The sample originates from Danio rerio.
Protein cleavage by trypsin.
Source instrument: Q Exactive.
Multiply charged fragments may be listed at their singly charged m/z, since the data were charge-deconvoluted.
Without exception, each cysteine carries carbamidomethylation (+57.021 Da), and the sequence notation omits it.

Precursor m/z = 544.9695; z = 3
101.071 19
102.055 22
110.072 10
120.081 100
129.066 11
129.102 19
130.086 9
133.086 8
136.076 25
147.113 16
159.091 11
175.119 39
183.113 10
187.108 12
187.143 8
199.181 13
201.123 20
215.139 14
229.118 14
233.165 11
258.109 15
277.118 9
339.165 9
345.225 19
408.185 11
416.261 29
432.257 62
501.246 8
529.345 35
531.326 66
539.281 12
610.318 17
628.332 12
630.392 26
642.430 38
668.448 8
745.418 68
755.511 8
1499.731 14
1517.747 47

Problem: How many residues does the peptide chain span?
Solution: Residues: 15.

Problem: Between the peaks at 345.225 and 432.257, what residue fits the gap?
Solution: With a residue mass of 87.032, serine (S) matches the gap of 87.032.

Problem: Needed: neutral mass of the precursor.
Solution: The neutral mass is 1631.887 Da, from (m/z − 1.00728) × 3.

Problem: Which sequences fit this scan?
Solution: EVQSLAFIDVVSGLR
Confidence: secure

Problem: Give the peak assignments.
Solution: Imm-F (120.08), y7 (745.42), y5 (531.33), y4 (432.26), y1 (175.12), y6 (630.39), a1 (102.06), a2 (201.12), y3 (345.23), Imm-Q (101.07), b6-H2O (610.32), b2 (229.12), b6 (628.33), internal VS (187.11), b5-H2O (539.28), b3-H2O (339.17)

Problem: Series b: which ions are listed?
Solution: b2 and b6.

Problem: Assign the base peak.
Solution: That peak, m/z 120.081, is Imm-F: the immonium ion of phenylalanine.

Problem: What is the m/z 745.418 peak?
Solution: The peak at m/z 745.418 is y7: the last 7 residues (DVVSGLR), charge 1+.

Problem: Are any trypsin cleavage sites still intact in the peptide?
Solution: No missed sites.